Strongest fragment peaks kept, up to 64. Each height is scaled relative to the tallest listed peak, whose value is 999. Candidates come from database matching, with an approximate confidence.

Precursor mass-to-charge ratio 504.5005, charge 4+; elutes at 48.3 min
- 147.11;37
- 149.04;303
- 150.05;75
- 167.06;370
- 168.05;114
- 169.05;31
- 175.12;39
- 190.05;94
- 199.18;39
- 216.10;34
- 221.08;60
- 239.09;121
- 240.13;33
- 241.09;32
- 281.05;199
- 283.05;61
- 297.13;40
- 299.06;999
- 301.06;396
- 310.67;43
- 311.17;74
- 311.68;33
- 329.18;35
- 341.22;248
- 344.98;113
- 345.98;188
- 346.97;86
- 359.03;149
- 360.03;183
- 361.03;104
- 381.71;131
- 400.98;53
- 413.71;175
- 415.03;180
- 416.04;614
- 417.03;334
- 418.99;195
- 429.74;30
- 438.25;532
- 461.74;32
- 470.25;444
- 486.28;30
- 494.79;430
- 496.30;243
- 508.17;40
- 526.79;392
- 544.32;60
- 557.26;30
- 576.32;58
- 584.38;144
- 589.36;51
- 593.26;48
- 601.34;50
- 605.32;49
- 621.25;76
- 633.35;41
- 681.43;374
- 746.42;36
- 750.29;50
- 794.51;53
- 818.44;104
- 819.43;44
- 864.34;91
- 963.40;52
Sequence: SSEM[+15.9949]GIENVILGM[+15.9949]PHRGR (confidence 99%)
Modifications: oxidation on M4 and oxidation on M13 | Explained intensity: 30% | Cleavages seen: 9 of 17 | Organism: Mus musculus | Observed mass: 2013.973 Da
Peak assignments:
y1	175.12
y5²⁺	311.68
y7²⁺	413.71
y8²⁺	470.25
y9²⁺	526.79
y10²⁺	576.32
y11²⁺	633.35
b5	508.17
b6	621.25
b7	750.29
b8	864.34
b9	963.40
y5-NH3	605.32
y7-CH4SO²⁺	381.71
y8-CH4SO²⁺	438.25
y8-NH3²⁺	461.74
y9-CH4SO²⁺	494.79
y10-CH4SO²⁺	544.32
y11-CH4SO²⁺	601.34
b6-CH4SO	557.26
a6	593.26
Probable second peptide in the scan: QSLPPGLAVK, charge 2, m/z 505.31; its peaks: y1 147.11, b2 216.10, b3 329.18, y6 584.38, y7 681.43, y8 794.51

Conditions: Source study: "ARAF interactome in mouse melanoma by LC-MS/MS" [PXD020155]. Material from Mus musculus was analysed. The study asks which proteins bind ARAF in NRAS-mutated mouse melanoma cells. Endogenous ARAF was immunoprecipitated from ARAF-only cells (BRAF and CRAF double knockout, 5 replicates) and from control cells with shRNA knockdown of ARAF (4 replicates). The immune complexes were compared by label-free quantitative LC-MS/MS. Conditions of this sample: strain: NRAS-mutated mouse melanoma cells; material: cultured melanoma cells; medium: HAM F-12 with 10% fetal bovine serum; extract: anti-ARAF immunoprecipitation, on-bead tryptic digest. The proteins were cleaved with trypsin. Recorded with HCD fragmentation (instrument: Q Exactive HF-X).